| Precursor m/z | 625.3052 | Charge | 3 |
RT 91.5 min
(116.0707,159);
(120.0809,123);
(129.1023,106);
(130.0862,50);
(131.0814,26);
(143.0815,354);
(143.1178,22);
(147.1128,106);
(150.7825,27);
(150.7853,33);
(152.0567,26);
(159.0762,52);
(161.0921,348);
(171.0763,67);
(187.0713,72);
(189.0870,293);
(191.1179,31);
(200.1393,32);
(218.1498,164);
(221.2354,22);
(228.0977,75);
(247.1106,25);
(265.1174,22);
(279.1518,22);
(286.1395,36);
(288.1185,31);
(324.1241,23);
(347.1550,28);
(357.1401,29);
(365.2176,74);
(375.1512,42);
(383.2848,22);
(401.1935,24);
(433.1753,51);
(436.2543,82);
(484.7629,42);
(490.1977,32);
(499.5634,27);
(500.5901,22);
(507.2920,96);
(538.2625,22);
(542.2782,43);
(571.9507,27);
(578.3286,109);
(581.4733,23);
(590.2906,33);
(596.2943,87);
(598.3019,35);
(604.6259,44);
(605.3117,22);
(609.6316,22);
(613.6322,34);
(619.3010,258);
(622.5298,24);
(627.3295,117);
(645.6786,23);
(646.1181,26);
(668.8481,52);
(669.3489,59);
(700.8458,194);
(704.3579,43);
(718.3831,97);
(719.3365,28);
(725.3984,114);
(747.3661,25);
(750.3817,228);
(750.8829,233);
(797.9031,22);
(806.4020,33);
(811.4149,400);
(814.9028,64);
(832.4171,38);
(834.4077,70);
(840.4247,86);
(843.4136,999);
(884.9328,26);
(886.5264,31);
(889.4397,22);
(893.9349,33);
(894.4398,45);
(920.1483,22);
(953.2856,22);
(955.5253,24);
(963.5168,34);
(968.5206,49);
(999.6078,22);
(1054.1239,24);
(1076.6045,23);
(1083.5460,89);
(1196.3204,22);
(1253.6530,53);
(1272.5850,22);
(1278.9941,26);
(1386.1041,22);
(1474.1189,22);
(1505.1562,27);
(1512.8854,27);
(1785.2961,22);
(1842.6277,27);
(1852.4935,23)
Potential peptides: {"STGEVM[Oxidation]GIDKDFAAAFAK": "confident, 99%"}
Modifications: oxidation on M6 | Calculated mass: 1872.8928 Da | Precursor error: +0.5 ppm | Intensity explained: 80% | Cleavages seen: 16 of 17 | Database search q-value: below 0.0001 | Source protein: Carbamoyl phosphate synthase arginine-specific large chain, chloroplastic (CHLRE_08g358580v5, A0A2K3DGA4) | Taxon: Chlamydomonas reinhardtii | Measured neutral mass: 1872.894 Da
Fragment annotation: 843.4136 (y16++), 811.4149 (y16-CH4SO++), 143.0815 (int. AA), 161.0921 (a2), 189.0870 (b2), 619.3010 (precursor-H2O+++), 750.8829 (y14++ 13C), 750.3817 (y14++), 700.8458 (y13++), 218.1498 (y2), 120.0809 (imm(F)), 627.3295 (y12++), 725.3984 (y7), 578.3286 (y6), 129.1023 (y1-H2O), 147.1128 (y1), 718.3831 (y14-CH4SO++), 507.2920 (y5), 1083.5460 (y10), 596.2943 (y17+++), 840.4247 (y8), 436.2543 (y4), 228.0977 (b3-H2O), 365.2176 (y3), 187.0713 (int. GE), 834.4077 (y16-H2O++), 171.0763 (b2-H2O), 814.9028 (y15++), 669.3489 (y13-CH4SO++ 13C), 1253.6530 (y12), 159.0762 (int. TG), 668.8481 (y13-CH4SO++), 433.1753 (int. GEVM[Oxidation]), 130.0862 (y1-NH3), 968.5206 (y9), 894.4398 (y17++ 13C), 542.2782 (y10++), 375.1512 (b4), 484.7629 (y9++), 286.1395 (int. GEV), 893.9349 (y17++), 200.1393 (y2-H2O), 288.1185 (int. TGE), 357.1401 (b4-H2O), 347.1550 (a4), 884.9328 (y17-H2O++), 131.0814 (int. TG-CO), 247.1106 (int. VM[Oxidation])

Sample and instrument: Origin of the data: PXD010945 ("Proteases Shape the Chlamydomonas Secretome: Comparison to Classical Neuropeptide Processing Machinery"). The sample derives from Chlamydomonas reinhardtii. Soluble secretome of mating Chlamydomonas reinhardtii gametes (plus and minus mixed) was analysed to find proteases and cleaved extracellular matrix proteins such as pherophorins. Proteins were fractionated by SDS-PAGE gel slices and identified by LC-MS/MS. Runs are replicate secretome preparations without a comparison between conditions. Sample conditions: material: soluble secretome of mating gametes; extract: SDS-PAGE gel slice, tryptic digest. Digestion of the proteins employed trypsin. Measurements were performed with Orbitrap Fusion as the instrument.